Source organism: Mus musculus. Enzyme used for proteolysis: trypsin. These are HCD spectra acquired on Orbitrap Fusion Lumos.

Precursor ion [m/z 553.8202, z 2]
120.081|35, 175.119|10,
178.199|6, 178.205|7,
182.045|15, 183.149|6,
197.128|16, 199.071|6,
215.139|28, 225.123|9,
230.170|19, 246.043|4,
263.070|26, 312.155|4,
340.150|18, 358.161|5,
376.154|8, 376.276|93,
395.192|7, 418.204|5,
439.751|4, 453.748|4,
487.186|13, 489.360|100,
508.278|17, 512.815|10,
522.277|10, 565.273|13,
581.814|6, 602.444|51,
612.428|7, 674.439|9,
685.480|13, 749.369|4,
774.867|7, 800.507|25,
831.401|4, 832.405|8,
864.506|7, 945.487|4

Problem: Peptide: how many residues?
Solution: 7 residues long.

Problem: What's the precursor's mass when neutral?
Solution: Taking the proton mass 1.00728 off the m/z and then multiplying by 2 gives 1105.626 Da.

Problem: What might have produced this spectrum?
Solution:
1. EIDM(ox)LLK(tmt) 0.99

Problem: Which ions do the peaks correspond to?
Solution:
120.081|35 unknown, 175.119|10 unknown,
178.199|6 unknown, 178.205|7 unknown,
182.045|15 unknown, 183.149|6 unknown,
197.128|16 unknown, 199.071|6 unknown,
215.139|28 a2, 225.123|9 b2-H2O,
230.170|19 intact tag, 246.043|4 unknown,
263.070|26 DM(ox) internal, 312.155|4 unknown,
340.150|18 b3-H2O, 358.161|5 b3,
376.154|8 IDM(ox) internal, 376.276|93 y1,
395.192|7 unknown, 418.204|5 unknown,
439.751|4 unknown, 453.748|4 unknown,
487.186|13 b4-H2O, 489.360|100 y2,
508.278|17 unknown, 512.815|10 unknown,
522.277|10 unknown, 565.273|13 unknown,
581.814|6 unknown, 602.444|51 y3,
612.428|7 unknown, 674.439|9 unknown,
685.480|13 y4-CH4SO, 749.369|4 unknown,
774.867|7 unknown, 800.507|25 y5-CH4SO,
831.401|4 unknown, 832.405|8 unknown,
864.506|7 y5, 945.487|4 unknown